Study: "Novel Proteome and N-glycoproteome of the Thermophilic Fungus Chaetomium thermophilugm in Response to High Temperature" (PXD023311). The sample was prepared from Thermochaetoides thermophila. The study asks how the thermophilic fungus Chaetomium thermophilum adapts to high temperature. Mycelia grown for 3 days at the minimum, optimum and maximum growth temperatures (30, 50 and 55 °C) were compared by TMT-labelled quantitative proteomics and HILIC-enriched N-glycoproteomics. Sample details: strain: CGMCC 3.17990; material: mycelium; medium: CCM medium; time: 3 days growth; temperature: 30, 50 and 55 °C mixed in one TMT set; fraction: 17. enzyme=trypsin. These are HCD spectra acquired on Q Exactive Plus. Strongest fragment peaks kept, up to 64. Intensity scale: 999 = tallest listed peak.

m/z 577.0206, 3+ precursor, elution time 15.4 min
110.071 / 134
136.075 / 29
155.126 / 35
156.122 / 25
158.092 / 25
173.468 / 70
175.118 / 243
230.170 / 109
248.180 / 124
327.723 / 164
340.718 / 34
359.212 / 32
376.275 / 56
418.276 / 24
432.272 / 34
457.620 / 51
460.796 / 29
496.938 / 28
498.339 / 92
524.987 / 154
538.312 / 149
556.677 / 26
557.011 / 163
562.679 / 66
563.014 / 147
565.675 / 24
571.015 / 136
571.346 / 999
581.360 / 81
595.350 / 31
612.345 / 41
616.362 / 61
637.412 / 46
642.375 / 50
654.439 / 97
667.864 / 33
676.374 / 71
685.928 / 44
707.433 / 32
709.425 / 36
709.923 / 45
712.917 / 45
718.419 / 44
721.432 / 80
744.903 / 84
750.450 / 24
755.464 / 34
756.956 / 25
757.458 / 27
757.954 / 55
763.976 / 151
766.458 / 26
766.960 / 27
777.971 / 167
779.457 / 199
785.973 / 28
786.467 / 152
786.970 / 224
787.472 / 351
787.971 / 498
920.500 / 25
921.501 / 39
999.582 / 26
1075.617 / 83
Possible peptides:
1. [+229.1629]-EK[+229.1629]FPDRPLIR | confident
Mods: a TMT 6/10/11-plex tag on the N-terminus and a TMT 6/10/11-plex tag on K2; Elemental formula: C74[13C]8H135N19[15N]2O19; Explained intensity: 42%; Bond coverage: 6 of 9; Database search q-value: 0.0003; Organism: Chaetomium thermophilum
Fragment ions:
175.118,y1
498.339,y4
654.439,y5
327.723,y5^2
685.928,y9^2
457.620,y9^3
359.212,b1
432.272,b3^2
1075.617,b5
538.312,b5^2
616.362,b6^2
721.432,b8^2
777.971,b9^2
158.092,y1-NH3
637.412,y5-NH3
712.917,b8-NH3^2
571.015,precursor-H2O^3
571.346,precursor-NH3^3
230.170,whole tag